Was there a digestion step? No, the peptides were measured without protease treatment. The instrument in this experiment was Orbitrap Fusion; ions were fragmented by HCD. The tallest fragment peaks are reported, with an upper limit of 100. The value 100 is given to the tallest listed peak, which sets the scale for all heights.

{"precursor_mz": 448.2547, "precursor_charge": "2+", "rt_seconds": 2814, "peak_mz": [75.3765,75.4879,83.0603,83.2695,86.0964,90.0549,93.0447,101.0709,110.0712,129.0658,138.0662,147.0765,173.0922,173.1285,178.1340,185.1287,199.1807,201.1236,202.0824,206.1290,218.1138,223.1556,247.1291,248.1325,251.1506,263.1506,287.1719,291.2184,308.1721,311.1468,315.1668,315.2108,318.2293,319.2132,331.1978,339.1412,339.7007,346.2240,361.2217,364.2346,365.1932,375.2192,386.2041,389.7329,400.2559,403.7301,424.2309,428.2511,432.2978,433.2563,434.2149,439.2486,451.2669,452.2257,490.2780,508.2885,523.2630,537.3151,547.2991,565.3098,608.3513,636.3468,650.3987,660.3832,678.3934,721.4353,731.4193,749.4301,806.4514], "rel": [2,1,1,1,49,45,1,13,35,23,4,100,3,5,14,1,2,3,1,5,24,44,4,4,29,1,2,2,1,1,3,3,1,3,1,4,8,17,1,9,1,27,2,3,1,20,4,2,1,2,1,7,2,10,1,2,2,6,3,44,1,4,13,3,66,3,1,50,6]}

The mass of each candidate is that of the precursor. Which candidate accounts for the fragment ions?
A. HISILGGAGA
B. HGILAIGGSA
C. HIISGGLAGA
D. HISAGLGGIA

HIISGGLAGA, candidate C. Counting the matched b and y ions gives 11 for A, 4 for B, 15 for C and 5 for D.

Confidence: almost certain, 99%
Peak annotations:
| m/z | ion |
|---|---|
| 86.0964 | immonium L/I |
| 90.0549 | y1+ |
| 110.0712 | immonium H |
| 129.0658 | y2-H2O+ |
| 147.0765 | y2+ |
| 173.1285 | IS-CO internal |
| 185.1287 | LA internal |
| 201.1236 | IS internal |
| 202.0824 | SGG internal |
| 218.1138 | y3+ |
| 223.1556 | a2+ |
| 251.1506 | b2+ |
| 315.1668 | ISGG internal |
| 331.1978 | y4+ |
| 339.7007 | b7++ |
| 346.2240 | b3-H2O+ |
| 364.2346 | b3+ |
| 375.2192 | b8++ |
| 403.7301 | b9++ |
| 433.2563 | b4-H2O+ |
| 439.2486 | prec-H2O++ |
| 451.2669 | b4+ |
| 490.2780 | b5-H2O+ |
| 508.2885 | b5+ |
| 537.3151 | a6+ |
| 547.2991 | b6-H2O+ |
| 565.3098 | b6+ |
| 650.3987 | a7+ |
| 660.3832 | b7-H2O+ |
| 678.3934 | b7+ |
| 721.4353 | a8+ |
| 731.4193 | b8-H2O+ |
| 749.4301 | b8+ |
| 806.4514 | b9+ |